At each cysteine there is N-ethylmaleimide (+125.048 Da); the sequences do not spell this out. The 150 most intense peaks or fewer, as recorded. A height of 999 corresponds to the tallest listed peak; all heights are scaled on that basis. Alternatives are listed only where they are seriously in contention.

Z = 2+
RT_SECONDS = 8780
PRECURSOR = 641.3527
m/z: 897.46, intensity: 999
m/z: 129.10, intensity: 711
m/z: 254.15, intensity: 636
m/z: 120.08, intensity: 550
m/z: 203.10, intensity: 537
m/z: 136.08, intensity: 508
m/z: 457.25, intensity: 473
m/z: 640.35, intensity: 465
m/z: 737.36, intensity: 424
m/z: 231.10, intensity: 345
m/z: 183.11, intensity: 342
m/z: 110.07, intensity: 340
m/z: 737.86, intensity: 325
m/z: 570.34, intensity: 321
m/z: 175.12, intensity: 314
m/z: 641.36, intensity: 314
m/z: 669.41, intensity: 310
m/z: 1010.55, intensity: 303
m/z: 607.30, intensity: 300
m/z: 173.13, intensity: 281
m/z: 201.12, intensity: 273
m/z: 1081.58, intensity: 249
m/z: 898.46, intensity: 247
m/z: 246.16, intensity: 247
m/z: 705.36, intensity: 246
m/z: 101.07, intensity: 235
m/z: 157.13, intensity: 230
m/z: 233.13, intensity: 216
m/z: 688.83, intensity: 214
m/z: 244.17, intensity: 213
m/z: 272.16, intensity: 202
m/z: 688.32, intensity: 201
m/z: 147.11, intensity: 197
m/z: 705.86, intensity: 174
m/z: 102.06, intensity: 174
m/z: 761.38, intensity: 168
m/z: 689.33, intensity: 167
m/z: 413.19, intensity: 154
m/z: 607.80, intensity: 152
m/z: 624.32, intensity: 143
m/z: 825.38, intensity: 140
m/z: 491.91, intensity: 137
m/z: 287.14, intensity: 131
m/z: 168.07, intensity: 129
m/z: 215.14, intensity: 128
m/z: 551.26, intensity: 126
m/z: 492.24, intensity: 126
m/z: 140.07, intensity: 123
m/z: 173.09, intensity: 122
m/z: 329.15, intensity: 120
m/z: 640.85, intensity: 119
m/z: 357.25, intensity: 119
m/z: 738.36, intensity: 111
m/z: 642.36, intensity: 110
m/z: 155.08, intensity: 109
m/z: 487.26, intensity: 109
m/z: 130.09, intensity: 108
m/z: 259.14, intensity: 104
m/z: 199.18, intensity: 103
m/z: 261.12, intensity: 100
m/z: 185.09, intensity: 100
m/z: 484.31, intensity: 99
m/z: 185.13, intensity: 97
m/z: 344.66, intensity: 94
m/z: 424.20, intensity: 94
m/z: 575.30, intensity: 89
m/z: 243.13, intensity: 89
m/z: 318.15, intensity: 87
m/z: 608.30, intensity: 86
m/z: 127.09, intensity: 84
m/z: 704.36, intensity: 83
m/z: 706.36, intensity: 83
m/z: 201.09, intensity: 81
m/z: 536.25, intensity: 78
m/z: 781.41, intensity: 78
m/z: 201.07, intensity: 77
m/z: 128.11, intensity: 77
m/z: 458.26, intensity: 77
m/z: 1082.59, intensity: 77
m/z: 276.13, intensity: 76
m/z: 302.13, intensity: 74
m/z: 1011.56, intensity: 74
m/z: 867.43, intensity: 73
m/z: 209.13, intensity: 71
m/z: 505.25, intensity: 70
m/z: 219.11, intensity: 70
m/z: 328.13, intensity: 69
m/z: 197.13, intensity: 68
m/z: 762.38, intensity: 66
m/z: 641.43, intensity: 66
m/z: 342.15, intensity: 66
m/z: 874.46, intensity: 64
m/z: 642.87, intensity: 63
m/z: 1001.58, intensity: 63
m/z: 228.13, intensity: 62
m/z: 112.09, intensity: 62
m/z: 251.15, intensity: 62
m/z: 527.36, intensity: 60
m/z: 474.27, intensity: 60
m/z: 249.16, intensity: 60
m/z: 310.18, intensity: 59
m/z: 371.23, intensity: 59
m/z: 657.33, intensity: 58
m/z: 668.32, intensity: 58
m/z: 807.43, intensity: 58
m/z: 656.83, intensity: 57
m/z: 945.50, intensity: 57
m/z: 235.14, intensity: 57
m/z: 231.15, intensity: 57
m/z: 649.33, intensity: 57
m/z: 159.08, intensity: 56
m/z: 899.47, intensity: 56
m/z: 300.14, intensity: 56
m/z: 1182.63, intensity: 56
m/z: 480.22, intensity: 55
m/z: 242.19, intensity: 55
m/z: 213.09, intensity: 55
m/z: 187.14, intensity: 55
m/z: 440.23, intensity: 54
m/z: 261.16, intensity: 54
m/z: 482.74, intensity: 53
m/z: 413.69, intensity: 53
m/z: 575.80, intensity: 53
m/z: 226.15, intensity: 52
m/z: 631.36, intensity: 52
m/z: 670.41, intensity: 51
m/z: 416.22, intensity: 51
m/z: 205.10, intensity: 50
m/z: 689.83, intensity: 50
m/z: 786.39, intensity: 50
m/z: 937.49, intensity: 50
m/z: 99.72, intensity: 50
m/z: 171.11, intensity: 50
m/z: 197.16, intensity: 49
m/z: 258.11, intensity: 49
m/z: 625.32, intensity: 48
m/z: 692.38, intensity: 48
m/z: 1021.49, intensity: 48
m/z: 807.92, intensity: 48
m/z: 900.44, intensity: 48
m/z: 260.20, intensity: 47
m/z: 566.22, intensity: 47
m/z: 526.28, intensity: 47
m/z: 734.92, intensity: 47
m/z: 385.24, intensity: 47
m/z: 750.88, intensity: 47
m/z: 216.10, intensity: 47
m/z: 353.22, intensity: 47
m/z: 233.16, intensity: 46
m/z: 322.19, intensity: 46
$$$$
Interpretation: VTAICVLPNAR
Reliability: 0.99
PTMs: only the fixed ones | From protein: Dual E2 ubiquitin-conjugating enzyme/E3 ubiquitin-protein ligase BIRC6 (Bruce, A0A0B4KG50) | Location: 403-413 | Species: Drosophila melanogaster | Neutral mass: 1280.691 Da | Order not shown by the fragments: P8-N9
What each peak is: y7 at 897.46, b3-H2O at 254.15, y4 at 457.25, b2-H2O at 183.11, y5 at 570.34, y1 at 175.12, y6 at 669.41, y8 at 1010.55, a2 at 173.13, b2 at 201.12, y9 at 1081.58, y7 isotope at 898.46, y2 at 246.16, a3 at 244.17, b3 at 272.16, a4 at 357.25, y4 isotope at 458.26, y9 isotope at 1082.59, y8 isotope at 1011.56, imm R-NH3 at 112.09, y7 2nd isotope at 899.47, y10 at 1182.63, y4-NH3 at 440.23, y6 isotope at 670.41, b4 at 385.24
Apparently also in the isolation window: TEAEQVKNTELKELLPYGFAIHHAGM[+15.9949]TR [z=5] - b2 at 231.10, b3 at 302.13, y4 at 480.22, y5 at 551.26, y6 at 688.32, y7 at 825.38, b8 at 900.44

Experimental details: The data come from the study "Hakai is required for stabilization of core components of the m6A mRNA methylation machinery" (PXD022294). Sample source (organism): Drosophila melanogaster. Sample conditions: strain: S2R+; material: cells; genotype: control knockdown (lacZ dsRNA). Digestion of the proteins employed trypsin. The measurements used Q Exactive Plus as the mass spectrometer and HCD for fragmentation.